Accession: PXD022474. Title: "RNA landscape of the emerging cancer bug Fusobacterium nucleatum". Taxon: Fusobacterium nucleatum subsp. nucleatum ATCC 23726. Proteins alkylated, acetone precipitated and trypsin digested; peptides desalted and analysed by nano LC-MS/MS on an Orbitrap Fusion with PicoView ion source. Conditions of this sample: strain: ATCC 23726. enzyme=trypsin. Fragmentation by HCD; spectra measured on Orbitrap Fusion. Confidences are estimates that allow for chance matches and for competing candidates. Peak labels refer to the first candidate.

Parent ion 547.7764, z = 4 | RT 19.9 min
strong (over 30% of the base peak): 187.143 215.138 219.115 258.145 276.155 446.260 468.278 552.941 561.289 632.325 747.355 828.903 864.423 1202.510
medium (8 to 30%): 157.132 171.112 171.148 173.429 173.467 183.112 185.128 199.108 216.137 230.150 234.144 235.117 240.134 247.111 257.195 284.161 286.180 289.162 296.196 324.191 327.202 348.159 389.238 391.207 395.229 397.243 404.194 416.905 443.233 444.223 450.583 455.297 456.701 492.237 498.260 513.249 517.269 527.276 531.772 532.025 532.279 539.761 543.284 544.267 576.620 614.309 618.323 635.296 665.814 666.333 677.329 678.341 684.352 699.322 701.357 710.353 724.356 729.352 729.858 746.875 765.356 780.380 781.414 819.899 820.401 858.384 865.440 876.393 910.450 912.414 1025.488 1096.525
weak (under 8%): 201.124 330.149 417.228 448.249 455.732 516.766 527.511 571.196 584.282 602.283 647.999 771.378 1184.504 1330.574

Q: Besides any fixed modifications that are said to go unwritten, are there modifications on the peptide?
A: Yes (oxidation on M1 and deamidation on N16).

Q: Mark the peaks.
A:
mz,ion
276.155,y2
389.238,y3
446.260,y4
561.289,y5
632.325,y6
747.355,y7
876.393,y8
1202.510,y11
665.814,y12^2
729.858,y13^2
780.380,y14^2
828.903,y15^2
552.941,y15^3
864.423,y16^2
576.620,y16^3
614.309,y17^3
647.999,y18^3
247.111,b2
348.159,b3
532.279,b5
258.145,y2-18
544.267,y5-17
858.384,y8-18
1184.504,y11-18
771.378,y14-18^2
819.899,y15-18^2
820.401,y15-17^2
183.112,b2-64
284.161,b3-64
330.149,b3-18
397.243,b4-64
443.233,b4-18
468.278,b5-64
219.115,a2
531.772,precursor-64^4
157.132,internal-IA-28
171.112,internal-GI
185.128,internal-IA
187.143,internal-TI-28
199.108,internal-PT
201.124,internal-VT
215.138,internal-TI
230.150,internal-TK
257.195,internal-KK
327.202,internal-PTK
455.297,internal-PTKK
571.196,internal-PNDED
532.025,precursor-64^4 isotope

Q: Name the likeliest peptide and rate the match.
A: M[Oxidation]VTIAPTKKPNDEDAN[Deamidated]GIEK
P(correct): 99%
Lower-ranked matches: none

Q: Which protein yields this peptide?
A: YARHG domain-containing protein (HMPREF0397_1238, D5RDF3), residues 234 to 253.